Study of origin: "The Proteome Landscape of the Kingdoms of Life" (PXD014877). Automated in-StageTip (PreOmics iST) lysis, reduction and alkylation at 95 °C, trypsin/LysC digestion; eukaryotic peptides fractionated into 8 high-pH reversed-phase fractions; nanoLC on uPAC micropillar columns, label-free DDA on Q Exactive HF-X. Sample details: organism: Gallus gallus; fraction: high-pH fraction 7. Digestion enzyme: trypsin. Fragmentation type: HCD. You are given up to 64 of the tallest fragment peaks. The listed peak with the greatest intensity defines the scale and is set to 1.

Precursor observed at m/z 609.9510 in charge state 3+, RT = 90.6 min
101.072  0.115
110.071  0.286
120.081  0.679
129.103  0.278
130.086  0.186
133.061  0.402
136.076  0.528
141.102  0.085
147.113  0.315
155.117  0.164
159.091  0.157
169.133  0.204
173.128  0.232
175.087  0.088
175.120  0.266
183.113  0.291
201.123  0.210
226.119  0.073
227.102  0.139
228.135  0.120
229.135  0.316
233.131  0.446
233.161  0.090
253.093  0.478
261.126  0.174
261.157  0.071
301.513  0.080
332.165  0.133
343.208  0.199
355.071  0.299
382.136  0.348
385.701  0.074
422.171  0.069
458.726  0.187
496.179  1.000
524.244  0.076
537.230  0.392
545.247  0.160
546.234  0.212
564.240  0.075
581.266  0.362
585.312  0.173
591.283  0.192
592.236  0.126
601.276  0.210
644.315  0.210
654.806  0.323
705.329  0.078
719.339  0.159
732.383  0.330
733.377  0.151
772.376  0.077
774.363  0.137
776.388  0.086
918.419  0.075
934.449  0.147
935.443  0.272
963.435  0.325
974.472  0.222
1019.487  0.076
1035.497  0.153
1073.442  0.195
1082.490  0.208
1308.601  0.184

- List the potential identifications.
  M(ox)LASTPEFYQVC(cam)HTK [0.99]

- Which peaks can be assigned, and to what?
  y1 147.113, y4 545.247, y5 644.315, y6 772.376, y7 935.443, y8 1082.490, y10 1308.601, y10(2+) 654.806, y11(2+) 705.329, b2 261.126, b3 332.165, y1-H2O 129.103, y1-NH3 130.086, y7-NH3 918.419, a2 233.131, int(PEFY) 537.230, imm. Q 101.072, imm. H 110.071, imm. F 120.081, imm. Y 136.076

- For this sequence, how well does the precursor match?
  The expected m/z is 609.9517, making the error -1.1 ppm.

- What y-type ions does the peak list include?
  y1, y4, y5, y6, y7, y8, y10 and y11.

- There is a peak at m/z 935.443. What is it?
  The annotation at m/z 935.443 is y7, which stands for the last 7 residues (YQVCHTK), charge 1+.